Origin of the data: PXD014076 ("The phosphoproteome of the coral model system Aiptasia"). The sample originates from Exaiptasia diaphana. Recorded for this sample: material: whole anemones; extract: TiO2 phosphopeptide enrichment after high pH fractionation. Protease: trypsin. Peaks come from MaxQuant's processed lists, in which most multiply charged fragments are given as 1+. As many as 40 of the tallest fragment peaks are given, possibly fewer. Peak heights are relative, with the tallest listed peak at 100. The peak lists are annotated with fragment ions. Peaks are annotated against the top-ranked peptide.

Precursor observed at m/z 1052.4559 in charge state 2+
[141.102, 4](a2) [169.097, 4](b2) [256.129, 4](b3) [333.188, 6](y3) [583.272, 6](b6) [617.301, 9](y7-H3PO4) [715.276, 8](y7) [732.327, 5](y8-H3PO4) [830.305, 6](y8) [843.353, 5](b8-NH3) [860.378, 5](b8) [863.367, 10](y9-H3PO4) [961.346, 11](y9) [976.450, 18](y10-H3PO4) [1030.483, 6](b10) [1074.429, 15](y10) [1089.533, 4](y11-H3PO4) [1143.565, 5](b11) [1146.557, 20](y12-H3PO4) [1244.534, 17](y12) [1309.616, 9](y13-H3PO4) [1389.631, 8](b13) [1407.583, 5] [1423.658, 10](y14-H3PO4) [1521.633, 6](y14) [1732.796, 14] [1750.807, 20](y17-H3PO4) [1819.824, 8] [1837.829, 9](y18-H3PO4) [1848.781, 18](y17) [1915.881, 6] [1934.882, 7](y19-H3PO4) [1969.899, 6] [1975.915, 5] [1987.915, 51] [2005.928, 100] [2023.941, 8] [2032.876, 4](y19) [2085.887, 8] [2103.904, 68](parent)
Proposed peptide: APSPTENYGIIMDAGSS(+79.97)GTR
Confidence: 55%
Next best: APSPTENYGIIMDAGS(+79.97)SGTR - 40%
Protein: Apyrase (A0A913XH03)